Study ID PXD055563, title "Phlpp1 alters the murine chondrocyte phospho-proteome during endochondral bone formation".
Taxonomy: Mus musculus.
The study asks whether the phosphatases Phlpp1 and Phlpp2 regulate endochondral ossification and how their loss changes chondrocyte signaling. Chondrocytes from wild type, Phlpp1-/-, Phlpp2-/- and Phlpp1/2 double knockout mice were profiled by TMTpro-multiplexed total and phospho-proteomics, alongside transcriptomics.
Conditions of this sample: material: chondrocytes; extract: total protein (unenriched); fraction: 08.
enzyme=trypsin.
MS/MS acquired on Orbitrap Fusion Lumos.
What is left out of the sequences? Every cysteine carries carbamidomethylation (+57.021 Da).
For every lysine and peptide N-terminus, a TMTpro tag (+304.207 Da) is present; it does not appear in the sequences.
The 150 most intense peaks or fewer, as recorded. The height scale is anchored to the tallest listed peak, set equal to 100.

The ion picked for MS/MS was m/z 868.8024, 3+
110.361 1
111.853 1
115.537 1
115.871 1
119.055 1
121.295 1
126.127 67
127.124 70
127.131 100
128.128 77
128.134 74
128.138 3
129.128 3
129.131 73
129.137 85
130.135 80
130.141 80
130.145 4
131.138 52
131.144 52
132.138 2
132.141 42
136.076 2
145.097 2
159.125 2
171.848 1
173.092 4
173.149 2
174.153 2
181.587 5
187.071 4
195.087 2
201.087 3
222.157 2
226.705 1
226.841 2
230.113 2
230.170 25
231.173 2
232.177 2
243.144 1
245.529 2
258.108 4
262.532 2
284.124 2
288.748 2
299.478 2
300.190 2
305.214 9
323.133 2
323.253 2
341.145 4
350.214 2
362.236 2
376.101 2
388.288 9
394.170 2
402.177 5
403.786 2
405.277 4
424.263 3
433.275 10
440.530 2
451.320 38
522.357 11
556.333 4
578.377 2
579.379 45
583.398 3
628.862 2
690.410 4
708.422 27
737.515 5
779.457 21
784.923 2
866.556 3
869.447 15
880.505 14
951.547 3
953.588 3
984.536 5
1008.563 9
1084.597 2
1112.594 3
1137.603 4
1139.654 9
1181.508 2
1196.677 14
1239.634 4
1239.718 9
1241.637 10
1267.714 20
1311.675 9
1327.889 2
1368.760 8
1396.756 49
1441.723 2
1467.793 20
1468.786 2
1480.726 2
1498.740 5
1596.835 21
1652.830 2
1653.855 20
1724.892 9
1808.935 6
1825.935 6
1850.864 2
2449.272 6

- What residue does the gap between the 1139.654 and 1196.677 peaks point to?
  A difference of 57.023 is observed; it matches glycine (G), residue mass 57.021.

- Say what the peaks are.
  {"451.320": "y1 +K", "522.357": "y2 +A", "579.379": "y3 +G", "708.422": "y4 +E", "779.457": "y5 +A", "880.505": "y6 +T", "951.547": "y7 +A", "1008.563": "y8 +G", "1137.603": "y9 +E", "737.515": "b1 +K", "866.556": "b2 +E", "953.588": "b3 +S", "1139.654": "b5 +GE", "1196.677": "b6 +G", "1267.714": "b7 +A", "1396.756": "b8 +E", "1467.793": "b9 +A", "1596.835": "b10 +E", "1653.855": "b11 +G", "1724.892": "b12 +A", "1825.935": "b13 +T", "690.410": "y4-H2O", "1850.864": "y17-NH3", "1239.718": "a7", "1368.760": "a8", "145.097": "AT-CO internal", "173.092": "AT internal", "187.071": "GE internal", "201.087": "AE internal", "230.113": "GAT internal", "258.108": "EGA internal", "305.214": "tag ion", "126.127": "tag reporter", "127.124": "tag reporter", "127.131": "tag reporter", "128.128": "tag reporter", "128.134": "tag reporter", "128.138": "tag reporter", "129.128": "tag reporter", "129.131": "tag reporter", "129.137": "tag reporter", "130.135": "tag reporter", "130.141": "tag reporter", "130.145": "tag reporter", "131.138": "tag reporter", "131.144": "tag reporter", "132.138": "tag reporter", "132.141": "tag reporter", "1468.786": "b9 iso1"}

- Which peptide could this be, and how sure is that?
  KESGEGAEAEGATAEGAK
Posterior probability: 0.99

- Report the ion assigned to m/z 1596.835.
  What appears at m/z 1596.835 is b10, namely the first 10 residues (KESGEGAEAE), charge 1+.

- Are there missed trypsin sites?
  Yes, 1: after K1.

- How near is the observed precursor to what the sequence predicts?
  The theoretical m/z is 868.8026, which gives an error of -0.3 ppm.

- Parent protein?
  Myristoylated alanine-rich C-kinase substrate (Marcks, P26645), residues 169 to 186.